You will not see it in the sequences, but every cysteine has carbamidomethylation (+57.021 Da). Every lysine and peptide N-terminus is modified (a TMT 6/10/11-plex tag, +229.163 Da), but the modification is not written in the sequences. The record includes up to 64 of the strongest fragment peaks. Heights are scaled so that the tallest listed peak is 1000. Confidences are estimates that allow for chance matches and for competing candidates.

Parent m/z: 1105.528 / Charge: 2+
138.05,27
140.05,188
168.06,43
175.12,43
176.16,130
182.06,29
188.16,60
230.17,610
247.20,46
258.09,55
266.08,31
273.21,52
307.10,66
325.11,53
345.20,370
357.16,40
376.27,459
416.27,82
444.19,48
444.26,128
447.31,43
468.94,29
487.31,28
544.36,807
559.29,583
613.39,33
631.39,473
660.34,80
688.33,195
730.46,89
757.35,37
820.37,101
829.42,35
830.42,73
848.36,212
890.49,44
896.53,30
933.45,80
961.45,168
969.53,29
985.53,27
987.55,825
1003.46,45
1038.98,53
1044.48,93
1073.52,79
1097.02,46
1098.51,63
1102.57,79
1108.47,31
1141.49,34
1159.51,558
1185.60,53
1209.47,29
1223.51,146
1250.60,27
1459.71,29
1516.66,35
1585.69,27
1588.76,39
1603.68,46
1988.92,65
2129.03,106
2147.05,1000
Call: DVDECLM(ox)N(deam)PCVSPAK, probability 99%
Modifications: oxidation on M7 and deamidation on N8
Calculated monoisotopic mass: 2209.0471 Da
Share of listed intensity explained: 72%
Bond coverage: 14 of 14
From protein: Uncharacterized protein (NEMVEDRAFT_v1g212, A7SBZ1)
Protein's organism: Nematostella vectensis
Neutral mass: 2209.041 Da
Order not fixed by the main ion series: none
Annotated peaks: 987.55 (y7), 544.36 (y3), 230.17 (intact tag), 559.29 (b3), 1159.51 (b8-CH4SO), 631.39 (y4), 376.27 (y1), 345.20 (b1), 848.36 (b5), 688.33 (b4), 961.45 (b6), 1223.51 (b8), 444.26 (b2), 820.37 (a5), 1044.48 (b7-CH4SO), 730.46 (y5), 416.27 (a2), 933.45 (a6), 660.34 (a4), 1073.52 (parent-CH4SO++), 1102.57 (y8), 258.09 (internal PC), 1185.60 (y9-CH4SO), 444.19 (internal PCVS), 1097.02 (parent-NH3++), 890.49 (y6), 447.31 (y2), 357.16 (internal PCV), 613.39 (y4-H2O), 1108.47 (b7), 969.53 (y7-H2O)

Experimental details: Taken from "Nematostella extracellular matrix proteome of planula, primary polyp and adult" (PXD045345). Sample source (organism): Nematostella vectensis. The sample: material: decellularized mesoglea (extracellular matrix). Protease used: trypsin. Instrument of acquisition: Q Exactive.